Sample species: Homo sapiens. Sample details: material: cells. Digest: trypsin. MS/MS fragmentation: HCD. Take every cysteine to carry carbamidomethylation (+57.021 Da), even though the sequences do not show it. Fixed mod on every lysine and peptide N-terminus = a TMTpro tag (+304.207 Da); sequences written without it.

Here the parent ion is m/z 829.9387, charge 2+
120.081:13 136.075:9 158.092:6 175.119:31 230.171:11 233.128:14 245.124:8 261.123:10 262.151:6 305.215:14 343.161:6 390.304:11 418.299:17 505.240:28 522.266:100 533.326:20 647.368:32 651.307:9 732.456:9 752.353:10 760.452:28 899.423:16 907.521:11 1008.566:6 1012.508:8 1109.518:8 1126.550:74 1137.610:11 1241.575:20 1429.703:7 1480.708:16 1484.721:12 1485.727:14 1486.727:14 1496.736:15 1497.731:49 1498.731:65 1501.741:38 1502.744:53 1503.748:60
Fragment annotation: {"y1+ +R": 175.119, "y2+ +S": 262.151, "y4+ +PY": 522.266, "y5+ +E": 651.307, "y6+ +T": 752.353, "y7+ +F": 899.423, "y8+ +I": 1012.508, "y9+ +N": 1126.550, "y10+ +D": 1241.575, "b1+ +I": 418.299, "b2+ +D": 533.326, "b3+ +N": 647.368, "b4+ +I": 760.452, "b5+ +F": 907.521, "b6+ +T": 1008.566, "b7+ +E": 1137.610, "y1-NH3+": 158.092, "y2-NH3+": 245.124, "y4-NH3+": 505.240, "y9-NH3+": 1109.518, "a1+": 390.304, "a4+": 732.456, "int PY-CO": 233.128, "int PY": 261.123, "int DNI": 343.161, "imm. F": 120.081, "imm. Y": 136.075, "intact tag": 305.215}
Sequences that fit:
1) IDNIFTEPYSR - 99%
Formula: C69[13C]7H116N16[15N]2O23; Theoretical neutral mass: 1657.8636 Da; Precursor mass error: -0.5 ppm; Intensity explained: 60%; Cleavages seen: 9 of 10; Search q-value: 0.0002; Protein's organism: Homo sapiens; Precursor neutral mass: 1657.863 Da; Order not fixed by the main ion series: P8-Y9